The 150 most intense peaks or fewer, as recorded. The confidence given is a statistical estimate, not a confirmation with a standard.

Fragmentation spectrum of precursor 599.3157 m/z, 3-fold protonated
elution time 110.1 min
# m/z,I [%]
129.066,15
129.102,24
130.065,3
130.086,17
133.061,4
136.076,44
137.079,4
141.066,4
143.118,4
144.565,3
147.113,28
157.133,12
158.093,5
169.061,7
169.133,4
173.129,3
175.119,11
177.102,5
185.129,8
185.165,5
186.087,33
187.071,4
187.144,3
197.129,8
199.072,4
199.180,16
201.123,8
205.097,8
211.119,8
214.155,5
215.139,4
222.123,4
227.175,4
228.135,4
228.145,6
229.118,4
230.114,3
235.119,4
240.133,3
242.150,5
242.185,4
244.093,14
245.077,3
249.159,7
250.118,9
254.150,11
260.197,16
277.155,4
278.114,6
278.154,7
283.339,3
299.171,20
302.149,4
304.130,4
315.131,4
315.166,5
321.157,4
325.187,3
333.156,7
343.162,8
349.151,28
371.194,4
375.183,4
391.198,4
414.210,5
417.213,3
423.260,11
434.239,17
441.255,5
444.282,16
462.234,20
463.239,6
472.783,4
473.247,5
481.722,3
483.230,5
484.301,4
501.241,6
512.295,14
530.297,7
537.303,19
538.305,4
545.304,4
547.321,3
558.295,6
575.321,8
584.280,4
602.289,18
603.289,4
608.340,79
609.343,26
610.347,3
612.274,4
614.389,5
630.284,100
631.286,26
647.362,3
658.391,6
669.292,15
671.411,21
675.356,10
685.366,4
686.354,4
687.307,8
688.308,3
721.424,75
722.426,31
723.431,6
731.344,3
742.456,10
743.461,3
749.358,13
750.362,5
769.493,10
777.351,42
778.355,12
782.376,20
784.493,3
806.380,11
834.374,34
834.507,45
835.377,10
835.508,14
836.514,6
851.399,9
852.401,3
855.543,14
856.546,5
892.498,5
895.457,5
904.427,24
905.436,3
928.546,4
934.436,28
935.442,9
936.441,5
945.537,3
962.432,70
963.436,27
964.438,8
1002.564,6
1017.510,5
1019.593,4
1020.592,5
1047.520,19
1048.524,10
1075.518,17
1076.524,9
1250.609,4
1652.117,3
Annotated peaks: 147.113 y1+ | 260.197 y2+ | 423.260 y3+ | 537.303 y4+ | 608.340 y5+ | 721.424 y6+ | 834.507 y7+ | 1019.593 y9+ | 228.145 b2+ | 414.210 b4+ | 501.241 b5+ | 630.284 b6+ | 777.351 b7+ | 834.374 b8+ | 962.432 b9+ | 481.722 b9++ | 1075.518 b10+ | 129.102 y1-H2O+ | 130.086 y1-NH3+ | 242.185 y2-H2O+ | 945.537 y8-NH3+ | 1002.564 y9-NH3+ | 575.321 y10-NH3++ | 211.119 b2-NH3+ | 483.230 b5-H2O+ | 612.274 b6-H2O+ | 473.247 a5+ | 602.289 a6+ | 749.358 a7+ | 806.380 a8+ | 934.436 a9+ | 1047.520 a10+ | 157.133 int(IA-CO) | 158.093 int(GQ-CO) | 169.061 int(EG-H2O) | 177.102 int(FG-CO) | 185.129 int(IA) | 186.087 int(GQ) | 187.071 int(EG) | 199.180 int(LI-CO) | 205.097 int(FG) | 214.155 int(QL-CO) | 227.175 int(LI) | 242.150 int(QL) | 249.159 int(YI-CO) | 250.118 int(NY-CO) | 277.155 int(YI) | 278.114 int(NY) | 299.171 int(GQL) | 333.156 int(FGQ) | 349.151 int(ANY) | 391.198 int(NYI) | 462.234 int(IANY) | 136.076 immonium Y | 137.079 immonium Y isotope | 463.239 int(IANY) isotope | 538.305 y4+ isotope | 603.289 a6+ isotope | 609.343 y5+ isotope | 610.347 y5+ 2nd isotope | 631.286 b6+ isotope | 722.426 y6+ isotope | 723.431 y6+ 2nd isotope | 750.362 a7+ isotope | 778.355 b7+ isotope | 835.377 b8+ isotope | 835.508 y7+ isotope | 836.514 y7+ 2nd isotope | 935.442 a9+ isotope | 936.441 a9+ 2nd isotope | 963.436 b9+ isotope | 964.438 b9+ 2nd isotope | 1048.524 a10+ isotope | 1076.524 b10+ isotope
Suggested sequence: AREGSEFGQLIANYIK
How sure: almost certain
Modifications: none
Precursor mass error: -0.7 ppm
Share of listed intensity explained: 71%
Cleavages seen: 13 of 15
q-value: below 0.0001
Observed mass: 1794.925 Da

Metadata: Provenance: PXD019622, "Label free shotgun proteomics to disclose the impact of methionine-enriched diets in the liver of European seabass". Sample source (organism): Dicentrarchus labrax. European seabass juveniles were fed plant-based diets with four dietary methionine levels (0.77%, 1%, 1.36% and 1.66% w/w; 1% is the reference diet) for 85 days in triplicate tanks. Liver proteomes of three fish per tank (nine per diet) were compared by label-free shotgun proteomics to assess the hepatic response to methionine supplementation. Sample details: material: liver; time: 85 days of feeding. Cleaved with trypsin. Run on Q Exactive.